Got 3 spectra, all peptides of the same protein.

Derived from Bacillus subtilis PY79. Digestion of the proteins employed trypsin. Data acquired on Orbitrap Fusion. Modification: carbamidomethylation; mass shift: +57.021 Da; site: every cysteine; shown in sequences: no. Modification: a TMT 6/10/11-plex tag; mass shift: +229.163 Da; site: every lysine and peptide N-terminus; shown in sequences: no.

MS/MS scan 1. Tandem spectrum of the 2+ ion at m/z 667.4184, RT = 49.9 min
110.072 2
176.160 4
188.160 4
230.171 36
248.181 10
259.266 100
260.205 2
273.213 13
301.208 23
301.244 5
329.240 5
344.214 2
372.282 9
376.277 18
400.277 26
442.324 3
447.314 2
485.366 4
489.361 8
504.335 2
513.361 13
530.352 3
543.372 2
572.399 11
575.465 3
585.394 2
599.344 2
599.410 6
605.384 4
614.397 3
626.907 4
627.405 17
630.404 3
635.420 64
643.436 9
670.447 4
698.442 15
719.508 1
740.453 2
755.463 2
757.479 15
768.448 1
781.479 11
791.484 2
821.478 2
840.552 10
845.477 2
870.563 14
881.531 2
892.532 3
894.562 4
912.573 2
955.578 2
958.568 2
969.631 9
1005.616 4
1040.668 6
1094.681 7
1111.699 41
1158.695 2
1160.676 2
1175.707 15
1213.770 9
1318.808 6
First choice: AVINAM[Oxidation]IK
Match probability: 99%
Interpreted peaks: 230.171 is cleaved tag; 273.213 is a1; 301.208 is b1; 372.282 is a2; 376.277 is y1; 400.277 is b2; 485.366 is a3; 489.361 is y2; 513.361 is b3; 572.399 is y3-CH4SO; 599.410 is a4; 627.405 is b4; 635.420 is p-CH4SO++; 643.436 is y4-CH4SO; 670.447 is a5; 698.442 is b5; 757.479 is y5-CH4SO; 781.479 is b6-CH4SO; 821.478 is y5; 845.477 is b6; 870.563 is y6-CH4SO; 894.562 is b7-CH4SO; 958.568 is b7; 969.631 is y7-CH4SO

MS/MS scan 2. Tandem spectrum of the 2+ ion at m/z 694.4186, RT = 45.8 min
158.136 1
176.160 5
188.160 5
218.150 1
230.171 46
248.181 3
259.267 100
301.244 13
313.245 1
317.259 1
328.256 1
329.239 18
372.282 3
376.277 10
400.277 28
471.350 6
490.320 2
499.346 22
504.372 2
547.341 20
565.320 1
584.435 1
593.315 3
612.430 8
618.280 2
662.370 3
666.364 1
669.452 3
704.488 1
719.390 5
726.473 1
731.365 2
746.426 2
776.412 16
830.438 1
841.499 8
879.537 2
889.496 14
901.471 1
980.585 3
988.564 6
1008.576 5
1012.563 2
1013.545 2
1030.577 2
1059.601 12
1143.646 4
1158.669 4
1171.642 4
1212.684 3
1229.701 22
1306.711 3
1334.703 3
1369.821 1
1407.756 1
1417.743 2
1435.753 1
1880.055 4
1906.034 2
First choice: VAVLGGDGNK
Match probability: 99%
Interpreted peaks: 230.171 is cleaved tag; 301.244 is a1; 329.239 is b1; 372.282 is a2; 376.277 is y1; 400.277 is b2; 471.350 is a3; 490.320 is y2; 499.346 is b3; 547.341 is y3; 584.435 is a4; 612.430 is b4; 662.370 is y4; 669.452 is b5; 719.390 is y5; 726.473 is b6; 776.412 is y6; 841.499 is b7; 889.496 is y7; 988.564 is y8; 1012.563 is b9; 1059.601 is y9

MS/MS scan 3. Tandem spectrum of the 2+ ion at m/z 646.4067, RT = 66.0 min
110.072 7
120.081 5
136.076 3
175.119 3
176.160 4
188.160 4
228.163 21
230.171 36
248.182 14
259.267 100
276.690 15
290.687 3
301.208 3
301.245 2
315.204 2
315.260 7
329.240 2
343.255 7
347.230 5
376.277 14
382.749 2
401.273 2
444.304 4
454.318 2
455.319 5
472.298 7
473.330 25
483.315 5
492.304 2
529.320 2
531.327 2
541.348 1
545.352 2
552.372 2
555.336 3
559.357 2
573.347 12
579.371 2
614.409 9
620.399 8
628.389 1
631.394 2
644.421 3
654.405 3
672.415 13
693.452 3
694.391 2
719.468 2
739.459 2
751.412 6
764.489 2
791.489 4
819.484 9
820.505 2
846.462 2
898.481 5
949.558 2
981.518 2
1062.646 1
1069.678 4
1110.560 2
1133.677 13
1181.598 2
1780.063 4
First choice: LETVFPK
Match probability: 99%
Interpreted peaks: 120.081 is imm F; 230.171 is cleaved tag; 315.260 is a1; 343.255 is b1; 376.277 is y1; 444.304 is a2; 455.319 is y2-H2O; 472.298 is b2; 473.330 is y2; 545.352 is a3; 555.336 is b3-H2O; 573.347 is b3; 620.399 is y3; 644.421 is a4; 654.405 is b4-H2O; 672.415 is b4; 719.468 is y4; 791.489 is a5; 819.484 is b5; 949.558 is y6

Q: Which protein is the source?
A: GTP cyclohydrolase 1 type 2 homolog (yqfO, P54472).

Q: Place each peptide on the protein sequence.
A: LETVFPK (204-210), AVINAMIK (215-222), VAVLGGDGNK (286-295).

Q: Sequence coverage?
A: 25/373 residues (7%).